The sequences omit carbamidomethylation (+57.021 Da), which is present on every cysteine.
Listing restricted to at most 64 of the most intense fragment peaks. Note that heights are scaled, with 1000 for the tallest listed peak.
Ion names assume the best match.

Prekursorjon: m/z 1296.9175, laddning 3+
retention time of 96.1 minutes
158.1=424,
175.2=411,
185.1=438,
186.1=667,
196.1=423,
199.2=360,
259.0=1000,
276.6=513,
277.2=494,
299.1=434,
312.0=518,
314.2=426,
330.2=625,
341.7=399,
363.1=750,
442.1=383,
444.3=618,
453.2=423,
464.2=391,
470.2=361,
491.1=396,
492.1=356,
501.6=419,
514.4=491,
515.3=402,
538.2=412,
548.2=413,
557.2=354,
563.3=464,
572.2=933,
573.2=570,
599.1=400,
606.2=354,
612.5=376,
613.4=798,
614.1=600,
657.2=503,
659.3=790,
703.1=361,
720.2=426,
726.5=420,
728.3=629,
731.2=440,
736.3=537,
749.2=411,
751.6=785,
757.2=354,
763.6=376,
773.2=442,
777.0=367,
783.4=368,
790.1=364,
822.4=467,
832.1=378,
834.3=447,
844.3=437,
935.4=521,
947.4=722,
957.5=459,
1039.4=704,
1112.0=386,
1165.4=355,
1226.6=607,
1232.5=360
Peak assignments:
363.1 → y3+ +SEK
563.3 → y5+ +SI
751.6 → y7+ +ST
822.4 → y8+ +A
935.4 → y9+ +L
1226.6 → y12+ +PGH
1039.4 → y20++
731.2 → y21+++ +I
277.2 → b2+ +EM[+15.9949]
Best candidate: EM[+15.9949]ANQSICATCMGDLIYNLSEGTSPGHLASTSISEK (90%)
Elemental formula: C159H258N44O61S4; Calculated monoisotopic mass: 3887.7322 Da; Bonds covered: 9 of 35; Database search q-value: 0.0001; Measured neutral mass: 3887.731 Da

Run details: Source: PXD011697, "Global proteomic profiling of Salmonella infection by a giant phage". Source species: Salmonella phage SPN3US. The sample: material: cells; medium: M9CA medium with glucose. Proteolysis: trypsin. Which instrument? Orbitrap Fusion Lumos. MS2 resolution: low (0.5 m/z tolerance).